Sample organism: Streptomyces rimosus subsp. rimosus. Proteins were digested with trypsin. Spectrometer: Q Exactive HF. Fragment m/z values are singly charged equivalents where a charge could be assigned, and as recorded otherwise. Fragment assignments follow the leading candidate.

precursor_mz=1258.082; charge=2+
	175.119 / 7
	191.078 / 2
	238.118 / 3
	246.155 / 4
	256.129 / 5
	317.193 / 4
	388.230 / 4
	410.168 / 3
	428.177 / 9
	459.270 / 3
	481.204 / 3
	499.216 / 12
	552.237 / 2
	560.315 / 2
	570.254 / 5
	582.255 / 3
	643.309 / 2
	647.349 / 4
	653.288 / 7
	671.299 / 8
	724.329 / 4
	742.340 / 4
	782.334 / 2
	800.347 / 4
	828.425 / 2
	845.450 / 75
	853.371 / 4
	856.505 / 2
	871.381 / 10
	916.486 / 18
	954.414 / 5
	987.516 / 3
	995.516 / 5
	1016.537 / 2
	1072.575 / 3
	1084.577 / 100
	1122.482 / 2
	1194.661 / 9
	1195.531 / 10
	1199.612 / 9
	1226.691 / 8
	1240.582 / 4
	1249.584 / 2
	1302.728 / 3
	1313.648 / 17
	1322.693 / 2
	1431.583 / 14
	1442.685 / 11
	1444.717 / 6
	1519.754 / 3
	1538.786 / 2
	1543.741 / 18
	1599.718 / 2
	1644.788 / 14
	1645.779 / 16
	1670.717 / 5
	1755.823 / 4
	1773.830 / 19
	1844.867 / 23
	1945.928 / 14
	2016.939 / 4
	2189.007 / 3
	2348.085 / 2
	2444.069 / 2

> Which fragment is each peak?
175.119,y1
246.155,y2
317.193,y3
388.230,y4
459.270,y5
560.315,y6
647.349,y7
845.450,y9
916.486,y10
987.516,y11
1084.577,y12
1199.612,y13
1313.648,y14
1442.685,y15
1543.741,y16
1644.788,y17
1773.830,y18
1844.867,y19
1945.928,y20
2016.939,y21
2189.007,y23
256.129,b3
499.216,b6
570.254,b7
671.299,b8
742.340,b9
871.381,b10
1431.583,b15
1670.717,b18
828.425,y9-NH3
1755.823,y18-H2O
238.118,b3-H2O
481.204,b6-H2O
552.237,b7-H2O
653.288,b8-H2O
724.329,b9-H2O
853.371,b10-H2O
954.414,b11-H2O
643.309,a8
1249.584,prec-NH3^2
428.177,int(PSAGD)
1645.779,y17 13C

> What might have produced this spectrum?
1. APSAGDATAETTENDPAAPTSTAAAAR	very strong, 99%

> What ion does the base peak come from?
It is y12 at m/z 1084.577: the last 12 residues (PAAPTSTAAAAR), charge 1+.

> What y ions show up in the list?
y1, y2, y3, y4, y5, y6, y7, y9, y10, y11, y12, y13, y14, y15, y16, y17, y18, y19, y20, y21 and y23.

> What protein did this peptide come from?
Squalene--hopene cyclase (shc1, A0ABY3YUN0), residues 16 to 42.

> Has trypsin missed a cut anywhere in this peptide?
Zero missed sites.